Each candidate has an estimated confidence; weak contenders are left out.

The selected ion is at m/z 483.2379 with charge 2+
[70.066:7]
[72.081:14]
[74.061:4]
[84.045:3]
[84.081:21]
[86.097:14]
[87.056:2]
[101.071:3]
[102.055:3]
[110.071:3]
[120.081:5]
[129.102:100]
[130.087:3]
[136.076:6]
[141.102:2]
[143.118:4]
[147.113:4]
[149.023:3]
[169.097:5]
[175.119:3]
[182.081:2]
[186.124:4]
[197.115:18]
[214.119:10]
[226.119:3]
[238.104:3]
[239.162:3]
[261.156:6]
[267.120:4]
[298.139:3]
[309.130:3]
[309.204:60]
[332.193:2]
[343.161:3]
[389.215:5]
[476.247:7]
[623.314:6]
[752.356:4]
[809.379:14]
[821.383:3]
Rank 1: (cam)-VGEFSGANK
Probability correct: 85%
Lower-ranked matches: none
Error: -0.2 ppm | Intensity explained: 58% | Observed mass: 964.461 Da
Interpreted peaks:
[70.066:7] = ?
[72.081:14] = immonium V
[74.061:4] = ?
[84.045:3] = immonium E-H2O
[84.081:21] = immonium K-NH3
[86.097:14] = ?
[87.056:2] = immonium N
[101.071:3] = ?
[102.055:3] = immonium E
[110.071:3] = ?
[120.081:5] = immonium F
[129.102:100] = a1
[130.087:3] = y1-NH3
[136.076:6] = ?
[141.102:2] = ?
[143.118:4] = ?
[147.113:4] = y1
[149.023:3] = ?
[169.097:5] = ?
[175.119:3] = ?
[182.081:2] = ?
[186.124:4] = a2
[197.115:18] = ?
[214.119:10] = b2
[226.119:3] = ?
[238.104:3] = ?
[239.162:3] = ?
[261.156:6] = y2
[267.120:4] = ?
[298.139:3] = ?
[309.130:3] = ?
[309.204:60] = ?
[332.193:2] = y3
[343.161:3] = b3
[389.215:5] = y4
[476.247:7] = y5
[623.314:6] = y6
[752.356:4] = y7
[809.379:14] = y8
[821.383:3] = ?

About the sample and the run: The sample: material: lung. For digestion, trypsin was used. Fragmentation = HCD.